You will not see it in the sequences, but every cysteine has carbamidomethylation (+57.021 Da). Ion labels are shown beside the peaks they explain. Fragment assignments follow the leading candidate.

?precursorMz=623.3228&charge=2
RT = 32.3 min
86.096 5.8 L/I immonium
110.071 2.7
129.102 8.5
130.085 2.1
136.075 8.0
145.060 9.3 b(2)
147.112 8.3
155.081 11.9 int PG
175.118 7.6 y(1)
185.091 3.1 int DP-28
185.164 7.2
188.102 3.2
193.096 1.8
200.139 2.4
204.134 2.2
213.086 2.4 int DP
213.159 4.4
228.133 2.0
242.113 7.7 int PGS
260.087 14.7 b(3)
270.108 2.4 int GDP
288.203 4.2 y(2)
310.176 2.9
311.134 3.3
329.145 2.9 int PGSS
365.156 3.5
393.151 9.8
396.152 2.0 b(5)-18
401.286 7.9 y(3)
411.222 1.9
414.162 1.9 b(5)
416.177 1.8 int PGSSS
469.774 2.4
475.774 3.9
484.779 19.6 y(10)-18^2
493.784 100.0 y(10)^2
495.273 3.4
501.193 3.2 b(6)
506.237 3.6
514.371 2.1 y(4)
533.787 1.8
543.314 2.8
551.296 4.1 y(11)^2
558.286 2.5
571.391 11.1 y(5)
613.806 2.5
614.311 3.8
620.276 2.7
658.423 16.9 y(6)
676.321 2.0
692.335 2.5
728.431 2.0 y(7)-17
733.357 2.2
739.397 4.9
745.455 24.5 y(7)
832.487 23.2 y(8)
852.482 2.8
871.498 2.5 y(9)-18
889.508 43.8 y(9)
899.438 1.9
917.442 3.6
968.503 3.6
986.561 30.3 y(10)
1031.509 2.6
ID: SGDPGSSSGILIR (99%)
Monoisotopic mass: 1244.6361 Da; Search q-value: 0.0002; Termini: one end was not made by the enzyme

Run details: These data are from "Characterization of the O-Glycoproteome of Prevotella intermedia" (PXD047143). Sample source (organism): Prevotella intermedia ATCC 25611 = DSM 20706. Sample details: strain: ATCC 25611. The proteins were cleaved with trypsin. Instrument: Orbitrap Fusion Lumos.